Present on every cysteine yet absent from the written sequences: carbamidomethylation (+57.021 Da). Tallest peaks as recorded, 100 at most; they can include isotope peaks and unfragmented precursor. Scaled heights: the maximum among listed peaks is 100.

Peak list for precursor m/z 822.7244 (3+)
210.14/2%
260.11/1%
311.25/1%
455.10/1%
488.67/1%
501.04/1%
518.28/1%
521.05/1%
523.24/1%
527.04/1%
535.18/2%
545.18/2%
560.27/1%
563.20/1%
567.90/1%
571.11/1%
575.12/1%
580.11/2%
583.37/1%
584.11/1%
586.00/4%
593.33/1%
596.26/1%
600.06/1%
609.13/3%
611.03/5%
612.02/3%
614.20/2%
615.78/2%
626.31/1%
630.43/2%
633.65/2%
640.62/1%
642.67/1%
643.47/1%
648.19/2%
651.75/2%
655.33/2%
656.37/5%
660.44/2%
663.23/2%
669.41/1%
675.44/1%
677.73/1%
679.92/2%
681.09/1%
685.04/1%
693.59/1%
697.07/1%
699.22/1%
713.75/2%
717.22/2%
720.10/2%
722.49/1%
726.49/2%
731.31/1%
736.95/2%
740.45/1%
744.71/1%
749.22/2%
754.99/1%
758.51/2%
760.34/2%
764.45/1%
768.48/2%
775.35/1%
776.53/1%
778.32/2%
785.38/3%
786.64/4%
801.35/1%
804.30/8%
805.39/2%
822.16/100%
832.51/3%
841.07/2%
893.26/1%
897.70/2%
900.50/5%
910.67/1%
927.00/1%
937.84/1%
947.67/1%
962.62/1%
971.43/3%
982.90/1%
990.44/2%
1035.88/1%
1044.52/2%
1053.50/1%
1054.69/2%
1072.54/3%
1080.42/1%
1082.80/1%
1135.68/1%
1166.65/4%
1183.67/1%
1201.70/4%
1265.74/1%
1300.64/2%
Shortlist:
- FPQQFGTSCLVETADEPAIEAR, probability 99%
Modified residues: only the fixed ones; Elemental formula: C107H164N28O37S; Matched intensity: 13%; Precursor neutral mass: 2465.151 Da
Assigned peaks: b11++ at 633.65; b5 at 648.19; y6 at 656.37; y7 at 785.38; b15-H2O++ at 832.51; y8 at 900.50; y9 at 971.43; b9 at 1053.50; y10 at 1072.54; b10 at 1166.65; y11 at 1201.70; b11 at 1265.74; y12 at 1300.64

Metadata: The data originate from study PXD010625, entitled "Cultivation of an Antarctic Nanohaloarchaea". Sample conditions: run type: fraction series; organism: Candidatus Nanohaloarchaeum antarcticus with Halorubrum lacusprofundi (enrichment co-culture); material: cells (whole cell protein extract); extract: SDS-PAGE gel slice, in-gel trypsin digest; fraction: gel slice above 315 kDa. Protein digestion was performed with trypsin. Which instrument? Orbitrap Fusion Lumos. Low-resolution MS/MS; allow 0.5 m/z on fragment masses.